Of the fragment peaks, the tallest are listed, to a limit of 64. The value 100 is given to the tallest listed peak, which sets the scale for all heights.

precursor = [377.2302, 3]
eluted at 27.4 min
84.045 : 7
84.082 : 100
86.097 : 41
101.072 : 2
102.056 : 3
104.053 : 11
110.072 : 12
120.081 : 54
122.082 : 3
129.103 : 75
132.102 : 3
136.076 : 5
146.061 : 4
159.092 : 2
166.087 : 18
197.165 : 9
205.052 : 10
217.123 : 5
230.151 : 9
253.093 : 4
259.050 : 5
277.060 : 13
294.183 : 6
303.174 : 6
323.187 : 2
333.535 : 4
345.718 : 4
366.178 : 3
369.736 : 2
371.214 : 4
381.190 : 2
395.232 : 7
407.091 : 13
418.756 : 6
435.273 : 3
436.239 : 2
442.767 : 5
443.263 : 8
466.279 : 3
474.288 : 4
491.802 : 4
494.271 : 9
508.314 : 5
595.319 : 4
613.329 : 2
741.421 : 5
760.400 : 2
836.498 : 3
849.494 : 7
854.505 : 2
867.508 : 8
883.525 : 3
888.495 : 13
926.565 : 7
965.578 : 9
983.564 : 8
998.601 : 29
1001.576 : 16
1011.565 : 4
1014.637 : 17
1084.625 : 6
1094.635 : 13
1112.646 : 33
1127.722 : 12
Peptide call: KIKDHITKF
Conf.: high
Mods: none | Chemical formula: C53H88N14O13 | Error: +2.9 ppm | Bonds covered: 8 of 8 | Protein: Centrosomal protein of 170 kDa protein B (CEP170B, Q9Y4F5) | Protein positions: 282-290 | Measured neutral mass: 1128.669 Da
Peak labels:
| m/z | ion |
|---|---|
| 84.082 | K-NH3 immonium |
| 86.097 | L/I immonium |
| 110.072 | H immonium |
| 120.081 | F immonium |
| 166.087 | y(1) |
| 294.183 | y(2) |
| 303.174 | b(5)-NH3(2+) |
| 323.187 | y(5)(2+) |
| 366.178 | int(DHI) |
| 381.190 | int(KDH) |
| 395.232 | y(3) |
| 418.756 | b(7)(2+) |
| 436.239 | y(7)-NH3(2+) |
| 474.288 | b(8)-NH3(2+) |
| 494.271 | int(IKDH) |
| 508.314 | y(4) |
| 760.400 | y(6) |
| 836.498 | b(7) |
| 888.495 | y(7) |
| 983.564 | y(8)-H2O |
| 1001.576 | y(8) |

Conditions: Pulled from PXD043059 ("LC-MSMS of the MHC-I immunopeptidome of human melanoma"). Biological source: Homo sapiens. Sample details: extract: MHC class I immunoprecipitated peptides. Digestion protocol: none (no protease). Instrument of acquisition: orbitrap.